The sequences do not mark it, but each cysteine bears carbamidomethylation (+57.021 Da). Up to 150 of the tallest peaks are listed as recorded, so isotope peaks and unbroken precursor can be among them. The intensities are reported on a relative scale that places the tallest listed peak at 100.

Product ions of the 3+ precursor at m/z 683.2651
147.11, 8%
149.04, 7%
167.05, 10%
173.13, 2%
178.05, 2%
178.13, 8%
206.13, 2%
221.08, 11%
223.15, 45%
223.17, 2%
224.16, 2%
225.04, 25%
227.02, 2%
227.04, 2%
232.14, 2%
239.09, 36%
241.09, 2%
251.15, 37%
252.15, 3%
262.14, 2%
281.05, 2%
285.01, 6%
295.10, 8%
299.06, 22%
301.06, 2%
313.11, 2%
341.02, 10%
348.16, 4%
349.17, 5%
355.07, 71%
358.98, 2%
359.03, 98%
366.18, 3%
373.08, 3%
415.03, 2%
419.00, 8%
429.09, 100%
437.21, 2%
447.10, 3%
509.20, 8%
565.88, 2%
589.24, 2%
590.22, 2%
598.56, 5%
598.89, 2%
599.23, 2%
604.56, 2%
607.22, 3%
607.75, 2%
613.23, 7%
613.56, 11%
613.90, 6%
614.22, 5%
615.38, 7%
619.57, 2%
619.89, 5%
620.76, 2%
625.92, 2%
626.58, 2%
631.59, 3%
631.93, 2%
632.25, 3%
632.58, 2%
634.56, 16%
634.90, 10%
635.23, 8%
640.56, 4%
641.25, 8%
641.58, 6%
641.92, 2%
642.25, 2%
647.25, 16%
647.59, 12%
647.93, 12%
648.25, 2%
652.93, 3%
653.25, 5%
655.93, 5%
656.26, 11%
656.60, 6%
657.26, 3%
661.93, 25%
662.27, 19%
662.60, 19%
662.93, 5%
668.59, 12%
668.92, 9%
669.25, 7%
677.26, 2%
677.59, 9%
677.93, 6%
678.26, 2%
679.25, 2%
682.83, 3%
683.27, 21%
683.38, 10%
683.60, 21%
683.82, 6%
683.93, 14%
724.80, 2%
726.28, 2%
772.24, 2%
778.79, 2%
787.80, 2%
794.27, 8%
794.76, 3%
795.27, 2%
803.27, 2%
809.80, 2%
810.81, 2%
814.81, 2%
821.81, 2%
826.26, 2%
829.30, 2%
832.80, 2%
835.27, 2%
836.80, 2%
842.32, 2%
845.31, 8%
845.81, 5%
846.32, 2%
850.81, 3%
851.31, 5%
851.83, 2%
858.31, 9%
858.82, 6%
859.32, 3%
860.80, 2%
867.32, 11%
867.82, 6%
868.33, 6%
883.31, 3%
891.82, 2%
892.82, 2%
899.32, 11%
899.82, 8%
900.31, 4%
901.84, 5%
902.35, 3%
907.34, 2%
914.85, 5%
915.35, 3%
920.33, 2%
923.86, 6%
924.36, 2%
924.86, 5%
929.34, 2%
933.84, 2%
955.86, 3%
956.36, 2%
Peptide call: HLDACETM[+15.9949]GNATAICSDK with a calcium ion in place of two protons (+37.947 Da) (unlocalised)
P(correct): 35%
Fragment ions: 147.11 y(1), 223.15 a(2), 224.16 a(2) isotope, 251.15 b(2), 252.15 b(2) isotope, 262.14 y(2), 348.16 b(3)-18, 349.17 y(3), 366.18 b(3), 437.21 b(4), 509.20 y(4), 661.93 precursor-64^3, 662.27 precursor-64^3 isotope, 662.60 precursor-64^3 2nd isotope, 662.93 precursor-64^3 3rd isotope, 677.26 precursor-18^3, 677.59 precursor-17^3, 677.93 precursor-17^3 isotope, 678.26 precursor-17^3 2nd isotope, 683.27 precursor^3, 683.60 precursor^3 isotope, 683.93 precursor^3 2nd isotope, 726.28 y(13)^2, 832.80 y(15)-18^2, 867.32 y(16)-64^2, 867.82 y(16)-64^2 isotope, 868.33 y(16)-64^2 2nd isotope, 899.32 y(16)^2, 899.82 y(16)^2 isotope, 923.86 y(17)-64^2, 924.36 y(17)-64^2 isotope, 955.86 y(17)^2, 956.36 y(17)^2 isotope

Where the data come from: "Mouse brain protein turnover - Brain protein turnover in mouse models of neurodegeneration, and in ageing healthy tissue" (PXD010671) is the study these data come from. Organism(s): Mus musculus. Sample conditions: medium: heavy lysine (13C6-lysine) diet. Protein cleavage by trypsin. Precursors were fragmented using HCD; instrument: Q Exactive.